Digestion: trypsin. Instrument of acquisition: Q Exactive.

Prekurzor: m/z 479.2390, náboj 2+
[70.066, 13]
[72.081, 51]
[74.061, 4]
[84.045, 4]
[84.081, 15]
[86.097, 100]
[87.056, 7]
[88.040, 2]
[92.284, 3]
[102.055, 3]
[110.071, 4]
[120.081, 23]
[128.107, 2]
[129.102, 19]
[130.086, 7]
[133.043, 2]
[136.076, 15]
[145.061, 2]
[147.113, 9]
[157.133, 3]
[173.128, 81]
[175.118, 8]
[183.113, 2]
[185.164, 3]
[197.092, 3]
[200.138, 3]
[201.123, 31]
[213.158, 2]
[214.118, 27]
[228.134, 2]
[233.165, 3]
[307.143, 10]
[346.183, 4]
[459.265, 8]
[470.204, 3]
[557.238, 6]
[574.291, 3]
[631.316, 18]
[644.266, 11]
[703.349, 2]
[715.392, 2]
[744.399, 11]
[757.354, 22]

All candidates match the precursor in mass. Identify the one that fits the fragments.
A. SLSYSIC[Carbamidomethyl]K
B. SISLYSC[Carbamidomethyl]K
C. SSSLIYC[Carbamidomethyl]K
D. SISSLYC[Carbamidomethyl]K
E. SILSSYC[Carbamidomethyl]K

E. Counting the matched b and y ions gives 4 for A, 5 for B, 3 for C, 5 for D and 7 for E.

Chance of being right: 0.99
Explained peaks: 147.113 -> y1+ | 307.143 -> y2+ | 470.204 -> y3+ | 557.238 -> y4+ | 644.266 -> y5+ | 757.354 -> y6+ | 201.123 -> b2+ | 129.102 -> y1-H2O+ | 130.086 -> y1-NH3+ | 183.113 -> b2-H2O+ | 173.128 -> a2+ | 84.081 -> imm K-NH3 | 86.097 -> imm L/I | 133.043 -> imm C(cam) | 136.076 -> imm Y